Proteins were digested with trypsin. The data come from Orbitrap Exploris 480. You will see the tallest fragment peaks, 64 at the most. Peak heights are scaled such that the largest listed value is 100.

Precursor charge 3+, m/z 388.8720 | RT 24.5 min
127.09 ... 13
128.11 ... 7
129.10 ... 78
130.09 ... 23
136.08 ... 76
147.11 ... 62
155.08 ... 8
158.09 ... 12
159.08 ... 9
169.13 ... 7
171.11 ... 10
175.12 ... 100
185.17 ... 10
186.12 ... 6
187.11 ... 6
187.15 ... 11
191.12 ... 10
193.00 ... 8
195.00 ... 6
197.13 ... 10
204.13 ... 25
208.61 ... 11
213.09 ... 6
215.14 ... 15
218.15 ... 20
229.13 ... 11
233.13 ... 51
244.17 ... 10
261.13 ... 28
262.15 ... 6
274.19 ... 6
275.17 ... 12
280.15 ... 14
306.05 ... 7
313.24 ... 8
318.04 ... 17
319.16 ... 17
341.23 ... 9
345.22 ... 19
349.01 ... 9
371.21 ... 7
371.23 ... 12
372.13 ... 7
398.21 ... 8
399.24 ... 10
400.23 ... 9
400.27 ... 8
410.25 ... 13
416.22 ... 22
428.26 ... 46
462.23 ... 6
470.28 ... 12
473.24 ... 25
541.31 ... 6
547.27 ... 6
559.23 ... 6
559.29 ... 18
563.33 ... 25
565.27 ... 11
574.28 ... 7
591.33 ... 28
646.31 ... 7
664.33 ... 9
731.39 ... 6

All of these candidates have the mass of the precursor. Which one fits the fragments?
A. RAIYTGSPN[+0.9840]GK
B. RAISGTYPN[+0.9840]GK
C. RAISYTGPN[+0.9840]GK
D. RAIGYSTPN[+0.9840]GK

C, which is RAISYTGPN[+0.9840]GK.

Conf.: 99%
Marked peaks:
ion	m/z
y1-H2O	129.10
y1-NH3	130.09
imm. Y	136.08
y1	147.11
y2-H2O	186.12
y2-NH3	187.11
y2	204.13
y4++	208.61
a3	313.24
y3	319.16
b3	341.23
y4-H2O	398.21
a4	400.27
b4-H2O	410.25
y4	416.22
b4	428.26
y5	473.24
a5	563.33
y6	574.28
b5	591.33
b7-H2O	731.39